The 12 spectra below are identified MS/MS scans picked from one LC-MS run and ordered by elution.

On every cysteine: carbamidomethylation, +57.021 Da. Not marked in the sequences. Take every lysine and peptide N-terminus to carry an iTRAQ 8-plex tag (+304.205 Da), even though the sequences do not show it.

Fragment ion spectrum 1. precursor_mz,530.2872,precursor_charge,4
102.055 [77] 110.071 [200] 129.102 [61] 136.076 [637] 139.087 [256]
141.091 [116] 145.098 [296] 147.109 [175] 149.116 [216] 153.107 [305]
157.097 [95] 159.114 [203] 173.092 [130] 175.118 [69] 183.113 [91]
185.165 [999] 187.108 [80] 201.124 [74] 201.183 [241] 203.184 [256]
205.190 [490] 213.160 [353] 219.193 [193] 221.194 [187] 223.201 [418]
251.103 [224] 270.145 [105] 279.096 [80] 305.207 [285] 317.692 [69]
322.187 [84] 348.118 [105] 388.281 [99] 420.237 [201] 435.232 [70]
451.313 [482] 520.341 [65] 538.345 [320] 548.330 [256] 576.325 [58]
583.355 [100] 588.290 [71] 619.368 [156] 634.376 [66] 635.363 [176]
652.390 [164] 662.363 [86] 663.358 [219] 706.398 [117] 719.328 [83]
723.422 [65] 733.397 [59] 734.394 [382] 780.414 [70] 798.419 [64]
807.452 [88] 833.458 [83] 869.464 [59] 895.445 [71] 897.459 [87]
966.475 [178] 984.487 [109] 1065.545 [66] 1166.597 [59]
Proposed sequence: DLEAKPHMHEFR (90%)
Cleavages seen: 8 of 11
Observed mass: 2117.120 Da
Interpreted peaks: 175.118 -> y1, 322.187 -> y2, 588.290 -> y4, 719.328 -> y5, 420.237 -> b1, 662.363 -> b3, 733.397 -> b4, 583.355 -> b5²⁺, 634.376 -> a3, 102.055 -> Imm-E, 110.071 -> Imm-H

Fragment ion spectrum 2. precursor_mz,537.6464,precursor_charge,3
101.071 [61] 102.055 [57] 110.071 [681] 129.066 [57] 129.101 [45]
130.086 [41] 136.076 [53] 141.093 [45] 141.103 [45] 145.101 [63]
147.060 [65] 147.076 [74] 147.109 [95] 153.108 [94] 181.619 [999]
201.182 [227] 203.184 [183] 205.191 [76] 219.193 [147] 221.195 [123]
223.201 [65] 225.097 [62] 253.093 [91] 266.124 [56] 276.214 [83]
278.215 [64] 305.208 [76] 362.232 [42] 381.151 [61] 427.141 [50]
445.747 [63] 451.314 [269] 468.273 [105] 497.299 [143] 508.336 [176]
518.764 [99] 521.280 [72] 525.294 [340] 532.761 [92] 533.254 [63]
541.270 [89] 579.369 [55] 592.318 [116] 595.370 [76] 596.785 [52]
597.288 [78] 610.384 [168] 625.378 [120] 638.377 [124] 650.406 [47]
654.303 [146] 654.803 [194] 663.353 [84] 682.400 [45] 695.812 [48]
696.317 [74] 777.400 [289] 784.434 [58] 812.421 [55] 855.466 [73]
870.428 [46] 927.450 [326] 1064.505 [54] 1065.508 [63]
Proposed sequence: SEAANLAAAGK (90%)
Cleavages seen: 8 of 10
Observed mass: 1609.917 Da
Interpreted peaks: 451.314 -> y1, 508.336 -> y2, 579.369 -> y3, 650.406 -> y4, 521.280 -> b2, 592.318 -> b3, 663.353 -> b4, 777.400 -> b5, 102.055 -> Imm-E, 305.208 -> whole tag

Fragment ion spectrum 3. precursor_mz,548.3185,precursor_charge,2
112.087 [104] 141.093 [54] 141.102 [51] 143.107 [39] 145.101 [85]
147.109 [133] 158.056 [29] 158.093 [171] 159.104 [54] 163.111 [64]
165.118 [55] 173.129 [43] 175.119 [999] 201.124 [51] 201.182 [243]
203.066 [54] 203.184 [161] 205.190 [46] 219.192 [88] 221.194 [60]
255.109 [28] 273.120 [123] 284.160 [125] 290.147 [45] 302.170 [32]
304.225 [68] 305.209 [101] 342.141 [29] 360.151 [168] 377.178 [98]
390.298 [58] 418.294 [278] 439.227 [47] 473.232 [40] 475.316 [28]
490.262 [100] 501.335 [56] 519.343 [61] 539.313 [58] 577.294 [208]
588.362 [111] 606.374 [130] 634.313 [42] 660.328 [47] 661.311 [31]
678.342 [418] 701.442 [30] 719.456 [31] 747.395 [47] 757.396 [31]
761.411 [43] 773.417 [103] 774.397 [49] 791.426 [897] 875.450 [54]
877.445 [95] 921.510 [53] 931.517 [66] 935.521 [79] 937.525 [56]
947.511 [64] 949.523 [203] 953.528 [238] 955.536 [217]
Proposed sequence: LTSLSDR (99%)
Cleavages seen: 6 of 6
Observed mass: 1094.622 Da
Interpreted peaks: 175.119 -> y1, 290.147 -> y2, 377.178 -> y3, 490.262 -> y4, 577.294 -> y5, 678.342 -> y6, 418.294 -> b1, 519.343 -> b2, 606.374 -> b3, 719.456 -> b4, 921.510 -> b6, 158.093 -> y1-NH3, 273.120 -> y2-NH3, 360.151 -> y3-NH3, 473.232 -> y4-NH3, 660.328 -> y6-H2O, 661.311 -> y6-NH3, 501.335 -> b2-H2O, 588.362 -> b3-H2O, 701.442 -> b4-H2O, 390.298 -> a1, 539.313 -> p-H2O²⁺, 173.129 -> internal-SL-CO, 201.124 -> internal-SL, 203.066 -> internal-SD, 284.160 -> internal-TSL-H2O, 302.170 -> internal-TSL, 112.087 -> Imm-R-NH3

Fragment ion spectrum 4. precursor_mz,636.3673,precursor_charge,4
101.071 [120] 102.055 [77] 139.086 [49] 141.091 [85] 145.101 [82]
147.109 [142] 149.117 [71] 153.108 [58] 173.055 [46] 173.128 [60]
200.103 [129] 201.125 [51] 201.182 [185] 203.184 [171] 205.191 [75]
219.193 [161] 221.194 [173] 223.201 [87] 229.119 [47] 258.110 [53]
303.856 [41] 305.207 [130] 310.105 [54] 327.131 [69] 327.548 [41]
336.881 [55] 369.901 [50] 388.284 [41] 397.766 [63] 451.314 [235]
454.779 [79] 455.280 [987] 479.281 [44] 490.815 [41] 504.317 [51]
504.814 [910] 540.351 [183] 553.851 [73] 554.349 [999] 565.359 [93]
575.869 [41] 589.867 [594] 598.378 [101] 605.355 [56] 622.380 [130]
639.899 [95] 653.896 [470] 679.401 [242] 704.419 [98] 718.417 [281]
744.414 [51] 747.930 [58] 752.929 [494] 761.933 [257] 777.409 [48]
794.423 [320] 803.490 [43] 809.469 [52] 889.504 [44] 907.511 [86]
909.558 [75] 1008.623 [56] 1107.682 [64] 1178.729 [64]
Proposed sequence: GKDVVAQESLLDGGNK (99%)
Cleavages seen: 14 of 15
Observed mass: 2541.440 Da
Interpreted peaks: 451.314 -> y1, 565.359 -> y2, 622.380 -> y3, 679.401 -> y4, 794.423 -> y5, 907.511 -> y6, 397.766 -> b2²⁺, 909.558 -> b3, 455.280 -> b3²⁺, 1008.623 -> b4, 504.814 -> b4²⁺, 1107.682 -> b5, 554.349 -> b5²⁺, 1178.729 -> b6, 589.867 -> b6²⁺, 653.896 -> b7²⁺, 718.417 -> b8²⁺, 761.933 -> b9²⁺, 605.355 -> y3-NH3, 777.409 -> y5-NH3, 889.504 -> y6-H2O, 752.929 -> b9-H2O²⁺, 809.469 -> b10-H2O²⁺, 173.055 -> internal-DG, 200.103 -> internal-AQ, 101.071 -> Imm-Q, 102.055 -> Imm-E

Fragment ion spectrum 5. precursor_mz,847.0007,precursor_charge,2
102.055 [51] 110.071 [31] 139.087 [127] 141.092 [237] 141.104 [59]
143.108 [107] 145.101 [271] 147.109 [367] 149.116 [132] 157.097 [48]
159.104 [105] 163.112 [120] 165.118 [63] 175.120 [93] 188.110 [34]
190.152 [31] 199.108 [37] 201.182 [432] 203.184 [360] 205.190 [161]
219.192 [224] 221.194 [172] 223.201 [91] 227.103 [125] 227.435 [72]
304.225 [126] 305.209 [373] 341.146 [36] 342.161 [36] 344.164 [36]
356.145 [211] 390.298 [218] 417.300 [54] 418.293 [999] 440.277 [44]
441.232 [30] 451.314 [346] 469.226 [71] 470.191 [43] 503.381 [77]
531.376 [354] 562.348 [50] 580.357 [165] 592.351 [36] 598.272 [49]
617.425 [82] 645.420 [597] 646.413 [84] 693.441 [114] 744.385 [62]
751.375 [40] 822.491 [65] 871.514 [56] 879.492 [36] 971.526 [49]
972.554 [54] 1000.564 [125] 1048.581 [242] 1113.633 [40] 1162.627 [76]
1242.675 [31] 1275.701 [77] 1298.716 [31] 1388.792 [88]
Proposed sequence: ILNPEEIEK (99%)
Cleavages seen: 7 of 8
Observed mass: 1691.987 Da
Interpreted peaks: 451.314 -> y1, 580.357 -> y2, 693.441 -> y3, 822.491 -> y4, 1048.581 -> y6, 1162.627 -> y7, 1275.701 -> y8, 418.293 -> b1, 531.376 -> b2, 645.420 -> b3, 871.514 -> b5, 1000.564 -> b6, 1113.633 -> b7, 1242.675 -> b8, 562.348 -> y2-H2O, 390.298 -> a1, 503.381 -> a2, 617.425 -> a3, 972.554 -> a6, 199.108 -> internal-PE-CO, 227.103 -> internal-PE, 341.146 -> internal-NPE, 356.145 -> internal-PEE, 469.226 -> internal-PEEI, 598.272 -> internal-PEEIE, 102.055 -> Imm-E, 305.209 -> whole tag

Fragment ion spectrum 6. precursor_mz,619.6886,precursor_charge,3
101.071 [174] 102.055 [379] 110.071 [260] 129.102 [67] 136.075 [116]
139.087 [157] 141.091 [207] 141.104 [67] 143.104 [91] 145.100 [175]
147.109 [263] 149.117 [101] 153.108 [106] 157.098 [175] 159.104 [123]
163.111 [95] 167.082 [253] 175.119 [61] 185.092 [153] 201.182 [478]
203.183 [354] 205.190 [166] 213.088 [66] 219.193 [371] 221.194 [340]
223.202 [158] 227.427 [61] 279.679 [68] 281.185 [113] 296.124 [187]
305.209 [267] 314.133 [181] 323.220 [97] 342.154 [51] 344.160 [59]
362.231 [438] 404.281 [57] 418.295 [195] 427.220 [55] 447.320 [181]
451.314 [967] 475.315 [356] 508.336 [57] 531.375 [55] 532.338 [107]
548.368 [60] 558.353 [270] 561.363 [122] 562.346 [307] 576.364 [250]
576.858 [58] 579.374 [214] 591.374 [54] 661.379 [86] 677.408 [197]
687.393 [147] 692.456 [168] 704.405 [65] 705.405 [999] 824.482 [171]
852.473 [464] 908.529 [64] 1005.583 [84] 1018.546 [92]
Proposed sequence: GLTEFPSELQK (99%)
Cleavages seen: 9 of 10
Observed mass: 1856.044 Da
Interpreted peaks: 451.314 -> y1, 579.374 -> y2, 692.456 -> y3, 908.529 -> y5, 1005.583 -> y6, 362.231 -> b1, 475.315 -> b2, 576.364 -> b3, 705.405 -> b4, 852.473 -> b5, 561.363 -> y2-H2O, 562.346 -> y2-NH3, 558.353 -> b3-H2O, 687.393 -> b4-H2O, 1018.546 -> b7-H2O, 447.320 -> a2, 548.368 -> a3, 677.408 -> a4, 824.482 -> a5, 157.098 -> internal-PS-CO, 167.082 -> internal-PS-H2O, 185.092 -> internal-PS, 296.124 -> internal-PSE-H2O, 314.133 -> internal-PSE, 101.071 -> Imm-Q, 102.055 -> Imm-E, 305.209 -> whole tag

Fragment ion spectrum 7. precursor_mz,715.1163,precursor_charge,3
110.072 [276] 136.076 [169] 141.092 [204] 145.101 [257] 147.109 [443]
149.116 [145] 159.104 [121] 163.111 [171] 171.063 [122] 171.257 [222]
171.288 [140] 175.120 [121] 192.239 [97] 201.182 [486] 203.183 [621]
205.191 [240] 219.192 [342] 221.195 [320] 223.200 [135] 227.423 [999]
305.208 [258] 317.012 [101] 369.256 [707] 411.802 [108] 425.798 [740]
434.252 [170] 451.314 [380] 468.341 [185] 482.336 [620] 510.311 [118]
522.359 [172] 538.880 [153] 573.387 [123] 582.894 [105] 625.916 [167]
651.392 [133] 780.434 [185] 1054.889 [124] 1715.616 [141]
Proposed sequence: KLLLSSLEEAK (99%)
Cleavages seen: 8 of 10
Observed mass: 2142.327 Da
Interpreted peaks: 451.314 -> y1, 651.392 -> y3, 780.434 -> y4, 369.256 -> b1²⁺, 425.798 -> b2²⁺, 482.336 -> b3²⁺, 538.880 -> b4²⁺, 625.916 -> b6²⁺, 573.387 -> b5-H2O²⁺, 305.208 -> whole tag

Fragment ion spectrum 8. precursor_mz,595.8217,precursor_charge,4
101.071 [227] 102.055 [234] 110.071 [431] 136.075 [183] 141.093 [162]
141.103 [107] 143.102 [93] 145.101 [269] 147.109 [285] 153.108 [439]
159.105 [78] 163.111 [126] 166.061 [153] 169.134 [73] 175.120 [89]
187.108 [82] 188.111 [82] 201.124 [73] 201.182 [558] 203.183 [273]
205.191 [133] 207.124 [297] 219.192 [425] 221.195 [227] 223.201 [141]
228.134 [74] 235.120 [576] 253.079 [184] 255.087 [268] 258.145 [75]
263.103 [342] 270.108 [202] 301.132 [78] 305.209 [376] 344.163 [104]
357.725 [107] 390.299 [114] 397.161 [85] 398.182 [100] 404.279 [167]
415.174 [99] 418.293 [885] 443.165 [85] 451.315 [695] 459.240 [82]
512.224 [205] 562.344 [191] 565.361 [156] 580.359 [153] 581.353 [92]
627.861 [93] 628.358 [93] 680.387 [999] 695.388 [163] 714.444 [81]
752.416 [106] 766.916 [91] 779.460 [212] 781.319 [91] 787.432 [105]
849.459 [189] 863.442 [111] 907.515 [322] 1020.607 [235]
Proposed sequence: IFDVQLPHYNPGDEK (99%)
Cleavages seen: 12 of 14
Observed mass: 2379.258 Da
Interpreted peaks: 451.315 -> y1, 580.359 -> y2, 695.388 -> y3, 752.416 -> y4, 849.459 -> y5, 418.293 -> b1, 565.361 -> b2, 680.387 -> b3, 779.460 -> b4, 907.515 -> b5, 1020.607 -> b6, 627.861 -> b8²⁺, 562.344 -> y2-H2O, 390.299 -> a1, 270.108 -> internal-PGD, 398.182 -> internal-PHY, 415.174 -> internal-HYN, 512.224 -> internal-PHYN, 101.071 -> Imm-Q, 102.055 -> Imm-E, 110.071 -> Imm-H, 136.075 -> Imm-Y, 628.358 -> b8²⁺ iso1

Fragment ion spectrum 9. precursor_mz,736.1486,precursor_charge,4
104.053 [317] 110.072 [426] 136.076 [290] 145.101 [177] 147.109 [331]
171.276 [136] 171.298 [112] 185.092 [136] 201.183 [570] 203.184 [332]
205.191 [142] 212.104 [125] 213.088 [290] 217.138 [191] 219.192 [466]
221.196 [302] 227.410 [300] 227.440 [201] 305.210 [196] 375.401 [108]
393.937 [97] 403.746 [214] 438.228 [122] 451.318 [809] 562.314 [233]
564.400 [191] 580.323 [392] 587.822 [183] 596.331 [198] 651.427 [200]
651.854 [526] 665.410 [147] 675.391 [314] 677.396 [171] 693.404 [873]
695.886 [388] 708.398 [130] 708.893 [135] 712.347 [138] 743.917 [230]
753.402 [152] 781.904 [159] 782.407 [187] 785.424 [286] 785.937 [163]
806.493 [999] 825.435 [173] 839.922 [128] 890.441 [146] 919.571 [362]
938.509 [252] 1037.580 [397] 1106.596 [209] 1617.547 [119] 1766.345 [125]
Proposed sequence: STSIIIMLTDGDANVGESRPEK (90%)
Cleavages seen: 9 of 21
Observed mass: 2940.565 Da
Interpreted peaks: 451.318 -> y1, 1106.596 -> y7, 695.886 -> y10²⁺, 753.402 -> y11²⁺, 781.904 -> y12²⁺, 580.323 -> b3, 693.404 -> b4, 806.493 -> b5, 919.571 -> b6, 651.854 -> y9-NH3²⁺, 562.314 -> b3-H2O, 675.391 -> b4-H2O, 665.410 -> a4, 104.053 -> Imm-M, 305.210 -> whole tag, 782.407 -> y12²⁺ iso1

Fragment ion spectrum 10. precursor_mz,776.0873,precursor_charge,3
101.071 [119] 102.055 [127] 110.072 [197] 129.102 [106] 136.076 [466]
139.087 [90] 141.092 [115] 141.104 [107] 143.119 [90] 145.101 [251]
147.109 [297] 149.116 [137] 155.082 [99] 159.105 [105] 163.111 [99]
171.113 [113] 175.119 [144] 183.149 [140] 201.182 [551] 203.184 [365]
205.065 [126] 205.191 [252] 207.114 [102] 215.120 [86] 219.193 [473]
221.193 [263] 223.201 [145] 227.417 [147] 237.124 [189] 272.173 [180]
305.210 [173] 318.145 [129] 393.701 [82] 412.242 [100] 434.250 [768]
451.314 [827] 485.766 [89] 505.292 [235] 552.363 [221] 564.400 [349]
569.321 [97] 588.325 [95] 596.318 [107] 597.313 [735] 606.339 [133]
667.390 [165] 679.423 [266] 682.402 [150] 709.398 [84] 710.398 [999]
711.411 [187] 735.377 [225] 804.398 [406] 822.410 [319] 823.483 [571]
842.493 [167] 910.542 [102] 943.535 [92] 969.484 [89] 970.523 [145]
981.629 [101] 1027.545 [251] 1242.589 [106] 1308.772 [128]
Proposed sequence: EYLIM(+15.99)GLDGATYDLK (99%)
Cleavages seen: 11 of 14
Observed mass: 2325.240 Da
Interpreted peaks: 451.314 -> y1, 564.400 -> y2, 679.423 -> y3, 842.493 -> y4, 943.535 -> y5, 434.250 -> b1, 597.313 -> b2, 710.398 -> b3, 823.483 -> b4, 970.523 -> b5, 1027.545 -> b6, 569.321 -> a2, 682.402 -> a3, 171.113 -> internal-GL, 205.065 -> internal-M(+15.99)G, 318.145 -> internal-IM(+15.99)G, 102.055 -> Imm-E, 136.076 -> Imm-Y, 305.210 -> whole tag
Apparently also in the isolation window: EATESFASDPILYRPVAVALDTK [z=4] - 505.292 -> b2, 552.363 -> y2, 606.339 -> b3, 667.390 -> y3, 735.377 -> b4, 822.410 -> b5, 969.484 -> b6

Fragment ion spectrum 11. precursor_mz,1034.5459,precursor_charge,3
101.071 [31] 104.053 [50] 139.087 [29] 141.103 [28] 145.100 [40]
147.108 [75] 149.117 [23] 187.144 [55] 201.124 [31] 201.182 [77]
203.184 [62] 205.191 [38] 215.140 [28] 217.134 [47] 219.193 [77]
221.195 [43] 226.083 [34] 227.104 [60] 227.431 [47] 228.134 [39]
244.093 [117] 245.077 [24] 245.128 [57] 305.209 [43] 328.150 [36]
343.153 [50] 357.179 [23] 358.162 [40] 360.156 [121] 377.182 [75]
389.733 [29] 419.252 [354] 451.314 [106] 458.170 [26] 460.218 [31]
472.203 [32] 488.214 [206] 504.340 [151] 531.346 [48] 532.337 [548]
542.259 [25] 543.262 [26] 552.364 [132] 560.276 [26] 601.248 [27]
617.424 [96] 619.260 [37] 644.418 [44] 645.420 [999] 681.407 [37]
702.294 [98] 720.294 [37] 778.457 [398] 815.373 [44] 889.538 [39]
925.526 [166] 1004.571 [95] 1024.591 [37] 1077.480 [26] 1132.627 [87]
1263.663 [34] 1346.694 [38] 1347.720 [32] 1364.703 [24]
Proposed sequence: NIIPFDQMTIEDLNEVFPETK (99%)
Cleavages seen: 14 of 20
Observed mass: 3100.616 Da
Interpreted peaks: 451.314 -> y1, 552.364 -> y2, 681.407 -> y3, 778.457 -> y4, 389.733 -> y4²⁺, 925.526 -> y5, 1024.591 -> y6, 419.252 -> b1, 532.337 -> b2, 645.420 -> b3, 889.538 -> b5, 1004.571 -> b6, 1132.627 -> b7, 1263.663 -> b8, 1364.703 -> b9, 1346.694 -> b9-H2O, 504.340 -> a2, 617.424 -> a3, 187.144 -> internal-TI-CO, 215.140 -> internal-TI, 217.134 -> internal-PF-CO, 227.104 -> internal-PE, 228.134 -> internal-LN, 244.093 -> internal-DQ, 245.077 -> internal-ED, 245.128 -> internal-PF, 328.150 -> internal-PET, 360.156 -> internal-PFD, 472.203 -> internal-EDLN, 488.214 -> internal-PFDQ, 720.294 -> internal-PFDQMT, 101.071 -> Imm-Q, 104.053 -> Imm-M, 305.209 -> whole tag

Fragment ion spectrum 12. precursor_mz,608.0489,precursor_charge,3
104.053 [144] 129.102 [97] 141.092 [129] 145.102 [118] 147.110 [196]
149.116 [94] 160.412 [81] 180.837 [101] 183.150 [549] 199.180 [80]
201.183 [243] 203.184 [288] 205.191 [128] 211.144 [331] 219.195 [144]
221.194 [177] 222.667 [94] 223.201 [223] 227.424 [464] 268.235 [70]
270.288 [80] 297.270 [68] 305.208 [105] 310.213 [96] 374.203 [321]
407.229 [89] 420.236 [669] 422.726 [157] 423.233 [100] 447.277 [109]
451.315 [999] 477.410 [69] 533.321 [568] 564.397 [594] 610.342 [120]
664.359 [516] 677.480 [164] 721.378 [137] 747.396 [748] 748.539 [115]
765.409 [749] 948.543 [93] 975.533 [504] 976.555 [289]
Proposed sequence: DIMTPLVALLK (99%)
Cleavages seen: 8 of 10
Observed mass: 1821.125 Da
Interpreted peaks: 451.315 -> y1, 564.397 -> y2, 677.480 -> y3, 420.236 -> b1, 533.321 -> b2, 664.359 -> b3, 765.409 -> b4, 975.533 -> b6, 747.396 -> b4-H2O, 183.150 -> internal-PL-CO, 211.144 -> internal-PL, 104.053 -> Imm-M, 305.208 -> whole tag

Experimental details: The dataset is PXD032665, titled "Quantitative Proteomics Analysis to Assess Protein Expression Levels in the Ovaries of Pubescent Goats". The biological material was derived from Capra hircus. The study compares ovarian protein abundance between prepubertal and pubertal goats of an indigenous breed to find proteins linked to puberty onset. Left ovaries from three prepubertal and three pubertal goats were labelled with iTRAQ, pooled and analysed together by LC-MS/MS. Sample conditions: strain: Anhui white goat; material: ovary; itraq mix: prepubertal and pubertal ovaries. Enzyme: trypsin. The peptides were measured on Q Exactive HF.